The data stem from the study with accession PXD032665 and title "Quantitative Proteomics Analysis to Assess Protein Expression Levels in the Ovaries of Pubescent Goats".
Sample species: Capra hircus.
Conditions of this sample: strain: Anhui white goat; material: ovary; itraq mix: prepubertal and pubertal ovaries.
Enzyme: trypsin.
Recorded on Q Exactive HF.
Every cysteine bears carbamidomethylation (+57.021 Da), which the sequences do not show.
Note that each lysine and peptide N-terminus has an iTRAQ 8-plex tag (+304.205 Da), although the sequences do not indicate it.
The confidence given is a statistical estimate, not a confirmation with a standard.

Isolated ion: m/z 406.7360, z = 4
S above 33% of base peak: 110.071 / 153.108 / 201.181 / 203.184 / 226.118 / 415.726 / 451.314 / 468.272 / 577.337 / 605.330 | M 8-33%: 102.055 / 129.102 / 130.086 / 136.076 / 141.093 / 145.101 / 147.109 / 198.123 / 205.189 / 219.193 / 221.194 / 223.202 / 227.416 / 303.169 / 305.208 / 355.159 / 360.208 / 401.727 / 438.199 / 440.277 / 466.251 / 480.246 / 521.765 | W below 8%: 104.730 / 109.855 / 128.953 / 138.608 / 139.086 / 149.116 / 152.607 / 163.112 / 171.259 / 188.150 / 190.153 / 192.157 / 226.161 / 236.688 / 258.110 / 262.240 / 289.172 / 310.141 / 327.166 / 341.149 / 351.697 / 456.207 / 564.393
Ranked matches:
#1 YHPQETLK [high]
Calculated mass: 1622.9242 Da | Error: -5.7 ppm | Matched intensity: 55% | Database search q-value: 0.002
Annotated peaks:
* 451.31 = y1 +K
* 226.16 = y1(2+)
* 564.39 = y2 +L
* 468.27 = b1 +Y
* 605.33 = b2 +H
* 303.17 = b2(2+)
* 351.70 = b3(2+) +P
* 415.73 = b4(2+) +Q
* 480.25 = b5(2+) +E
* 521.77 = b6-H2O(2+)
* 440.28 = a1
* 577.34 = a2
* 198.12 = PQ-CO internal
* 226.12 = PQ internal
* 355.16 = PQE internal
* 456.21 = PQET internal
* 102.06 = Imm-E
* 110.07 = Imm-H
* 136.08 = Imm-Y
* 305.21 = tag ion